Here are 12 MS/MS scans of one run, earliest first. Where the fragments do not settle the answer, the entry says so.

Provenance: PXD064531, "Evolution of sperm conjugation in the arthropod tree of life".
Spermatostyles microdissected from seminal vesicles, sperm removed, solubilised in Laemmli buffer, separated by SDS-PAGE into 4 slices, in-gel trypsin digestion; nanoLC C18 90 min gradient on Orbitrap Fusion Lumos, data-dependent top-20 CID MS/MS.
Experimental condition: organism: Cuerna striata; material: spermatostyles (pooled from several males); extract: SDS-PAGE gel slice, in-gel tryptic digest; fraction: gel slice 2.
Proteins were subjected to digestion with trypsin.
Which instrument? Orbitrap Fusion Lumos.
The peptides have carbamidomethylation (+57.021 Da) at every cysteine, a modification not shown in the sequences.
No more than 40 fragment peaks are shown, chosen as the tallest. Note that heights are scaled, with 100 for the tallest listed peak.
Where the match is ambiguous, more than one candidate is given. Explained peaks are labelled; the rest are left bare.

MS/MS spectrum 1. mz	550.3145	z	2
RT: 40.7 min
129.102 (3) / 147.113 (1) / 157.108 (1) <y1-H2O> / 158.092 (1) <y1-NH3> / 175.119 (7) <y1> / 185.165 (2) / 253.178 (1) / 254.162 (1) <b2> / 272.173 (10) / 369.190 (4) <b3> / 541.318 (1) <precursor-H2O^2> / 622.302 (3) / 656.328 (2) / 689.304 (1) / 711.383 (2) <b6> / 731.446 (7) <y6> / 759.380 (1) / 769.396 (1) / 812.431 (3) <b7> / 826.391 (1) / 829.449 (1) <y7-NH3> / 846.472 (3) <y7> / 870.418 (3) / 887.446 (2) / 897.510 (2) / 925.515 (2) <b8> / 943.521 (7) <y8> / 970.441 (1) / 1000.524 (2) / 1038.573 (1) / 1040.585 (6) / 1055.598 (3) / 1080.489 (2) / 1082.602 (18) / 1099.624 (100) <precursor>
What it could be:
  RPDTLQTLR (99%)
Theoretical neutral mass: 1098.6146 Da
Mass error: -0.1 ppm
Residues whose order the peaks leave open: T4-Q6

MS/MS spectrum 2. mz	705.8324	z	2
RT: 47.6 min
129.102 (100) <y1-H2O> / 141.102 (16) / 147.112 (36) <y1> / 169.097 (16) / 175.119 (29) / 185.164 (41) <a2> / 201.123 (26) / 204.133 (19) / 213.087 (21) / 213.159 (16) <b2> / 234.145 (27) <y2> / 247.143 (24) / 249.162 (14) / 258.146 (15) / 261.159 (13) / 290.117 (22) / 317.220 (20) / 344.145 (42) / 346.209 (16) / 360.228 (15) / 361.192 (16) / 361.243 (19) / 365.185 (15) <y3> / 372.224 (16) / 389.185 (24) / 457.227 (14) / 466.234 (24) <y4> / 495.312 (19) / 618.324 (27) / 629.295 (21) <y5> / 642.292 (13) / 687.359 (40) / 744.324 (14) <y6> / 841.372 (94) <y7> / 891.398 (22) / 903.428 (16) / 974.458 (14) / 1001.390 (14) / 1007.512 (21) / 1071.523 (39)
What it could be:
  LVQNDPDYTMSK (99%)
Theoretical neutral mass: 1409.6497 Da
Mass error: +0.4 ppm
Residues whose order the peaks leave open: L1-V2, Q3-D5

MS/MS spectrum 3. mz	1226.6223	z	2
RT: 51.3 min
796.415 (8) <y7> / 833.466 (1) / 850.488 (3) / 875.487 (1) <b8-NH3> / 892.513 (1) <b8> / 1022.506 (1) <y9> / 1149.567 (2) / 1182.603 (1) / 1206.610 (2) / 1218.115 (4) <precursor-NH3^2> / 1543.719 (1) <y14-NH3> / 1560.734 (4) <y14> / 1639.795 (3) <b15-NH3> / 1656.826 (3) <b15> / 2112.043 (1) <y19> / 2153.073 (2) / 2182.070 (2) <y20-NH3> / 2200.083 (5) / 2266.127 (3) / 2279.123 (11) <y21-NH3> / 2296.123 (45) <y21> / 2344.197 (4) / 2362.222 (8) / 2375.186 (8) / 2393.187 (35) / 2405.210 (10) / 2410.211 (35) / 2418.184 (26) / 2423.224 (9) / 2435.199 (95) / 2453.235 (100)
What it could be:
  RPSPVQARPPSPCPEPAPVCPR (60%)

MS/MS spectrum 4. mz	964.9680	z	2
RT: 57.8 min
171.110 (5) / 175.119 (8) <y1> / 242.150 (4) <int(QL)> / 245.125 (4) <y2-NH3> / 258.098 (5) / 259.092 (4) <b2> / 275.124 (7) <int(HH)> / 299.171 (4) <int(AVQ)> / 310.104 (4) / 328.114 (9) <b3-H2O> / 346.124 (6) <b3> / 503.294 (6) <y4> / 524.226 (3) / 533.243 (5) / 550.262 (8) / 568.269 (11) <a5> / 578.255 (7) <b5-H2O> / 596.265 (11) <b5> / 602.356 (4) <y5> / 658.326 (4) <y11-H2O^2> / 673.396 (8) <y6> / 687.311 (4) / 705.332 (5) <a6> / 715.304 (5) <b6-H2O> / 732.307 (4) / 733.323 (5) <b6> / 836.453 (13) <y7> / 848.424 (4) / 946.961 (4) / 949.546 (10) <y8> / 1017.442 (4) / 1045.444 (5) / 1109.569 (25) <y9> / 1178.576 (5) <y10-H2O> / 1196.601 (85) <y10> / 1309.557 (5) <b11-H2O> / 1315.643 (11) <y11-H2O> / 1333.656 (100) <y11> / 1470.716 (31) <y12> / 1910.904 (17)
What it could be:
  EESLHHSCLYAVQLSR (99%)
Theoretical neutral mass: 1927.9210 Da
Mass error: +0.2 ppm
Residues whose order the peaks leave open: Q13-S15

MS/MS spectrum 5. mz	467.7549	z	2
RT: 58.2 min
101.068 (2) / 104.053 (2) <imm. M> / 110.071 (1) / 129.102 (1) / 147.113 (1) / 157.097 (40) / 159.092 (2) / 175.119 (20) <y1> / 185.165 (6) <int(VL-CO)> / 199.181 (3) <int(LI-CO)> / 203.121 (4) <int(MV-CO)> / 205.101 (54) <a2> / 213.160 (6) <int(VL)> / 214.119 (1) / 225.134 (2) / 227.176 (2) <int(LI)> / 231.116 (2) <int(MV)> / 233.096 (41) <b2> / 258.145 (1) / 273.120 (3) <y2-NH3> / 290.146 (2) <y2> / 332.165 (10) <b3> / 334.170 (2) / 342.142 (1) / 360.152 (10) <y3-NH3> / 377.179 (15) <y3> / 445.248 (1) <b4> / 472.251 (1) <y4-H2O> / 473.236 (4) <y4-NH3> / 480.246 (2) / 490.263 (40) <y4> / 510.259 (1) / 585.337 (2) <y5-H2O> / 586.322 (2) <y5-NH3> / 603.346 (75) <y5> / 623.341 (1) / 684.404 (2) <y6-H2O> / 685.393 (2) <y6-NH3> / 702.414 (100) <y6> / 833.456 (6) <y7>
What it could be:
  TMVLISDR (99%)
Theoretical neutral mass: 933.4954 Da
Mass error: -0.1 ppm
Residues whose order the peaks leave open: none

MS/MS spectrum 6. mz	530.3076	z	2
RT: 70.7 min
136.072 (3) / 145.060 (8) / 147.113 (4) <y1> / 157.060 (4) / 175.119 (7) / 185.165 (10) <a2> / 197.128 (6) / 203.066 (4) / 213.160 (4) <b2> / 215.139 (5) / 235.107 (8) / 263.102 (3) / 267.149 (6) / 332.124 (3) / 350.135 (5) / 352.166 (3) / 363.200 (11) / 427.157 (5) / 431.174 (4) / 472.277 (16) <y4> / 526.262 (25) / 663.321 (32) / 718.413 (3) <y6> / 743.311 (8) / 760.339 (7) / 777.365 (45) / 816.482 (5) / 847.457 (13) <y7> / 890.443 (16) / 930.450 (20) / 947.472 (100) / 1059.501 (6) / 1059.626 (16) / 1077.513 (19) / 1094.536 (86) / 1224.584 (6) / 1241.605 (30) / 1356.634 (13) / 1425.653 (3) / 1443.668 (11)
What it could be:
  LVEFVPVEK (90%)
Theoretical neutral mass: 1058.6012 Da
Mass error: -0.5 ppm
Residues whose order the peaks leave open: L1-V2, F4-V5, P6-E8
Probable co-eluting peptide: GSSDFFGLNHYTSR (3+), giving b2 145.060, y1 175.119, y3 363.200, y4 526.262, y5 663.321, y6 777.365, y7 890.443, y8 947.472, y9 1094.536, y10 1241.605, y11 1356.634, y12 1443.668

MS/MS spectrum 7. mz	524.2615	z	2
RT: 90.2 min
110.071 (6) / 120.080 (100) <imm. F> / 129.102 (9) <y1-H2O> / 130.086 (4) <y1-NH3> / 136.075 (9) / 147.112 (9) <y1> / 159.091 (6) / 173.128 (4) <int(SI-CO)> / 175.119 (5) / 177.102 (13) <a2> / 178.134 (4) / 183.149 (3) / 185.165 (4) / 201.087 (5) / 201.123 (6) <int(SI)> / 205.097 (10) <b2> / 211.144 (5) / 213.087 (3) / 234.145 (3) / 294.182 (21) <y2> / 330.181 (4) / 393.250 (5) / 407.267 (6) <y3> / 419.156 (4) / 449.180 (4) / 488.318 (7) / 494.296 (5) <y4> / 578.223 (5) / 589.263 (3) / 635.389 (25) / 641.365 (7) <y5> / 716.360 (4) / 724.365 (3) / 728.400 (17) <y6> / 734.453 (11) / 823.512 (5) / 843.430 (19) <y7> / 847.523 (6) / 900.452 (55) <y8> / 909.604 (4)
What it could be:
  FGDSFSIFK (99%)
Theoretical neutral mass: 1046.5073 Da
Mass error: +1.1 ppm
Residues whose order the peaks leave open: none

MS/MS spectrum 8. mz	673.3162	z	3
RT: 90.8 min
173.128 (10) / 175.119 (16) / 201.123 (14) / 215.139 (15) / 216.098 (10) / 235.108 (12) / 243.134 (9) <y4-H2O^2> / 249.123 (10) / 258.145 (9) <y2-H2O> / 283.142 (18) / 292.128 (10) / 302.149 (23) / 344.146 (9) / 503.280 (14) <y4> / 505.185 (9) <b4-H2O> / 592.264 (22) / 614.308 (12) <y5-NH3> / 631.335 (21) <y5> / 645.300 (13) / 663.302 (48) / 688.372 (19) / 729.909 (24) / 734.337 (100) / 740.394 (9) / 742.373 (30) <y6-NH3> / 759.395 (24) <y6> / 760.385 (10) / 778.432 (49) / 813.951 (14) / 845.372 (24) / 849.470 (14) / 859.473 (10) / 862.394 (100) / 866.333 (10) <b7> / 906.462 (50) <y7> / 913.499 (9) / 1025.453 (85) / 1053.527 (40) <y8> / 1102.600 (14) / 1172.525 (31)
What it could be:
  FCNTVDEVFFQQNLEK (90%)
Theoretical neutral mass: 2016.9251 Da
Mass error: +0.8 ppm
Residues whose order the peaks leave open: F1-E7, N13-K16

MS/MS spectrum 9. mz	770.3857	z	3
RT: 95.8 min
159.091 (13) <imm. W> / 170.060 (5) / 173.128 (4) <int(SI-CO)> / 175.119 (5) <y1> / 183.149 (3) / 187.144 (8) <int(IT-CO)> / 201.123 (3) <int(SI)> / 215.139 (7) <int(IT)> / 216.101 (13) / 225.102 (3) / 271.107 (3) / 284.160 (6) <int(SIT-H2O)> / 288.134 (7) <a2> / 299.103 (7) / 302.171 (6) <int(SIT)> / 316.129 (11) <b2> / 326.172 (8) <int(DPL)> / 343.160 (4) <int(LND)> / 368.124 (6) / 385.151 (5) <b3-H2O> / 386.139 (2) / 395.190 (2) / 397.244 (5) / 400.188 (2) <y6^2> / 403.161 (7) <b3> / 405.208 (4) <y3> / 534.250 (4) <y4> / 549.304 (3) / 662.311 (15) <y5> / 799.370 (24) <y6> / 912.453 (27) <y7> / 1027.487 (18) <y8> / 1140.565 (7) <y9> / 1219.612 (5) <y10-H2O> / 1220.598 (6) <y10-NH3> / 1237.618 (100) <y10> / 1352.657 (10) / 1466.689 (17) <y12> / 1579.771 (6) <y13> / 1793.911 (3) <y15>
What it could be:
  WESITLLNDPLDLHQETER (99%)
Theoretical neutral mass: 2308.1335 Da
Mass error: +0.7 ppm
Residues whose order the peaks leave open: W1-E2, T5-L6, N8-D9, T17-E18

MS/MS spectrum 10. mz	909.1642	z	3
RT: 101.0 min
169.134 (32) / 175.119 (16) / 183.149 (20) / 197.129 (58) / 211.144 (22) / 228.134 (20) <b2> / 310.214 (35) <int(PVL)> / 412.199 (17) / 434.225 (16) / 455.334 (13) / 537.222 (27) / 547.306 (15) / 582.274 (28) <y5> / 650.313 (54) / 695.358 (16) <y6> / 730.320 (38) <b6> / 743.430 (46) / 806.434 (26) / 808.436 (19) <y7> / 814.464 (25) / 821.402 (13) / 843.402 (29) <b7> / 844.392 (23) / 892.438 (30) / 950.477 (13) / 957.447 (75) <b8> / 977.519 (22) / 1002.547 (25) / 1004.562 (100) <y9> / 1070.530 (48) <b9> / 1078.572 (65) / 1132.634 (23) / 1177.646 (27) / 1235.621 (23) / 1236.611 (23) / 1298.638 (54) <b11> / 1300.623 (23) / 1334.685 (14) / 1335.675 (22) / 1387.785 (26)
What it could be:
  LNYSHDINILDPVVKPVLIGCFAK (90%)
Theoretical neutral mass: 2724.4673 Da
Mass error: +1.3 ppm
Residues whose order the peaks leave open: L1-N2, Y3-D6, L10-D11, P12-K15, P16-V17, G20-K24

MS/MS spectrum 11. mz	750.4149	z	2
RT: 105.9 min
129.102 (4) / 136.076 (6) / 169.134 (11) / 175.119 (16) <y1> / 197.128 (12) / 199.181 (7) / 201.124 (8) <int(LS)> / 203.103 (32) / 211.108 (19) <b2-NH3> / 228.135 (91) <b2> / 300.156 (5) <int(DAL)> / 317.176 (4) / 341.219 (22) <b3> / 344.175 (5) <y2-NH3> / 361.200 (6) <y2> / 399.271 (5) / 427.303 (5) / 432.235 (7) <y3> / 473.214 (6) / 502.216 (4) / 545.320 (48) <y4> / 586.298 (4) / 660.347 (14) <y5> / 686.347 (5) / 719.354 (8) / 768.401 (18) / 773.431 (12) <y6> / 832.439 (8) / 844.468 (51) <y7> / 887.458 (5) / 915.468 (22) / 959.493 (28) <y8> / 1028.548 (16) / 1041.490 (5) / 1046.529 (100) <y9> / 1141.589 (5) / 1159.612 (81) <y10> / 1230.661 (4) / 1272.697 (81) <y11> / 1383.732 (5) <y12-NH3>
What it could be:
  VQILSDALDLAWR (99%)
Theoretical neutral mass: 1498.8144 Da
Mass error: +0.6 ppm
Residues whose order the peaks leave open: V1-Q2

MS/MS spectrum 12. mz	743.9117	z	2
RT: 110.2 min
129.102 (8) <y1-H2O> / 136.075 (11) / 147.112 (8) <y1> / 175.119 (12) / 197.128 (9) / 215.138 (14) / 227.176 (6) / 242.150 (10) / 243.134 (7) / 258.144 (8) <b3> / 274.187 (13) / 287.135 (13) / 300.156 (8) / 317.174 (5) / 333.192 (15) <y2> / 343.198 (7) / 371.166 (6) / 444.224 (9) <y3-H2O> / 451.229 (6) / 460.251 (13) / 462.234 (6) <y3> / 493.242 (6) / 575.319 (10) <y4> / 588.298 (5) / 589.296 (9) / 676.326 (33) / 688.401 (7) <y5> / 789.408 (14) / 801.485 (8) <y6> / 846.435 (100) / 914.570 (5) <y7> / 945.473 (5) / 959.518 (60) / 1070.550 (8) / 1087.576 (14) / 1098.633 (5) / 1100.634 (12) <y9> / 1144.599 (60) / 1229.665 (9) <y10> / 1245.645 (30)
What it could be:
  SGLEGELLLLEWK (99%)
Theoretical neutral mass: 1485.8079 Da
Mass error: +0.6 ppm
Residues whose order the peaks leave open: S1-L3, G5-E6
Probable co-eluting peptide: GALTGQLGLSEGEVR (2+), giving y1 175.119, b3 242.150, y2 274.187, b4 343.198, y4 460.251, y5 589.296, y6 676.326, y7 789.408, y8 846.435, y9 959.518, y10 1087.576, y11 1144.599, y12 1245.645